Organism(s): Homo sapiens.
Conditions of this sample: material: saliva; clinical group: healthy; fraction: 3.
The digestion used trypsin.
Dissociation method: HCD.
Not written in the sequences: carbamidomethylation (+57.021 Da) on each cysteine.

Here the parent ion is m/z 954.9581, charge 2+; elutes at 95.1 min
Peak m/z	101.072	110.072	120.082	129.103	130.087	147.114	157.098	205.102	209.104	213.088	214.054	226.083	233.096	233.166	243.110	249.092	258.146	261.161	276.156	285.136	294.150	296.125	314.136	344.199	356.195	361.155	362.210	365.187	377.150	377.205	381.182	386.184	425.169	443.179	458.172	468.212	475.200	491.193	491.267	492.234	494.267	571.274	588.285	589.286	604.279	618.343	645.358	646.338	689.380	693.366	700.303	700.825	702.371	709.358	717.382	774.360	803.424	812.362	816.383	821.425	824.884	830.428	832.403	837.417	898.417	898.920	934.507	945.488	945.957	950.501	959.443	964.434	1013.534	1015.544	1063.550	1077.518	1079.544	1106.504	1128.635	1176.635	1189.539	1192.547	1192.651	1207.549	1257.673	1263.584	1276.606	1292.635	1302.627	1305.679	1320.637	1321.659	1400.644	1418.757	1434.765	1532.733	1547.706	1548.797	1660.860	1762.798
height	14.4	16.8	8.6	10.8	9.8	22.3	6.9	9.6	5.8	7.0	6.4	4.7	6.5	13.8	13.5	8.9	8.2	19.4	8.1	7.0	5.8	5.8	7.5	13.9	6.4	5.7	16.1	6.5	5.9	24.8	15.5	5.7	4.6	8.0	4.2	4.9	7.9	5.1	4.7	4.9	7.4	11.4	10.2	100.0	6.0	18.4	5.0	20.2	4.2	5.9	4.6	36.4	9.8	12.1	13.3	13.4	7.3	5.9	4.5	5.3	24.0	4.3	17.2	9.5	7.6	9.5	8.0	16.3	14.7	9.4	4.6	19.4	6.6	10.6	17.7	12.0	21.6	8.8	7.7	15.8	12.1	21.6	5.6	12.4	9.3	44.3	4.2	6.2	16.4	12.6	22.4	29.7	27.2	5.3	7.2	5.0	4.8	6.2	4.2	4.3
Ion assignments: imm(F) (120.082) | y1-H2O (129.103) | y1-NH3 (130.087) | y1 (147.114) | y2 (261.161) | y11-NH3^2+ (588.285) | parent-H2O^2+ (945.957) | y11 (1192.547) | y12 (1263.584) | y13-H2O (1302.627) | y13 (1320.637) | b17 (1762.798)
Hits:
1. VFN[+0.9840]NIGADLLTGSESENK | very low, 35%
2. VFNN[+0.9840]IGADLLTGSESENK | very low, 20%
3. FSPNSSNPIIVSCGWDK selected as M+1 | very low, 5%